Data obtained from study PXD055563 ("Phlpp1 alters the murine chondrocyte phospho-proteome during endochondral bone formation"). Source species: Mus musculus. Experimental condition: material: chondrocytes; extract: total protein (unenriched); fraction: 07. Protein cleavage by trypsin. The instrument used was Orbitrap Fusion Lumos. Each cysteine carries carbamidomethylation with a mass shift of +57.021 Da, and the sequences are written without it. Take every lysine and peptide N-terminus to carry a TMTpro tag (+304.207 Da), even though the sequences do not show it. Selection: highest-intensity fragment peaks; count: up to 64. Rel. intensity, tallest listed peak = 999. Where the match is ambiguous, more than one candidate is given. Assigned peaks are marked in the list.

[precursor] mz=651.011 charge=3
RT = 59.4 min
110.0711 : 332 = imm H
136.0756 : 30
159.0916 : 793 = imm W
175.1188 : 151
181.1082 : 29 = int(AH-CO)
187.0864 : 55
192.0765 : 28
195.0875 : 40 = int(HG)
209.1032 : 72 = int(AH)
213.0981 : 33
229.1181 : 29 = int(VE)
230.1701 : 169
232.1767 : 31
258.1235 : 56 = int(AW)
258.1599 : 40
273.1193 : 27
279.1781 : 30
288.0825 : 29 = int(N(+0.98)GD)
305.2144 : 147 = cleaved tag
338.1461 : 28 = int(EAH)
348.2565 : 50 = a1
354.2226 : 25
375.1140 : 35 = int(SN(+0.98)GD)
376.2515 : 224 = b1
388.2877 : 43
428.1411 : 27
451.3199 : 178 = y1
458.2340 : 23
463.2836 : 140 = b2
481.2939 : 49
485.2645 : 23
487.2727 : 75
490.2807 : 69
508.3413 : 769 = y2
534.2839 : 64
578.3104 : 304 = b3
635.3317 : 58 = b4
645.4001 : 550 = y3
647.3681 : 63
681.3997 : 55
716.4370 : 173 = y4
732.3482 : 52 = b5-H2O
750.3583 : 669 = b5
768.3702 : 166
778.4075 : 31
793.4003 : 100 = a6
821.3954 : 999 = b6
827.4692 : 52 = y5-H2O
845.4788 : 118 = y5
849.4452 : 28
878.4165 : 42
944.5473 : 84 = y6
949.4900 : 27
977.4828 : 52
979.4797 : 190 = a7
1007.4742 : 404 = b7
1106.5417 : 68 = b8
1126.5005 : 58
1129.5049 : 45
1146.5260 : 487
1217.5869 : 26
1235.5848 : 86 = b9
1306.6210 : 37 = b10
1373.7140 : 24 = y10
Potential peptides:
  ASN(+0.98)GDAWVEAHGK: 0.99
Theoretical neutral mass: 1950.0092 Da | Matched intensity: 77% | Bonds covered: 12 of 12 | From protein: Stress-70 protein, mitochondrial (Hspa9, P38647) | Location: 147-159 | Neutral mass: 1950.011 Da | Order not fixed by the main ion series: none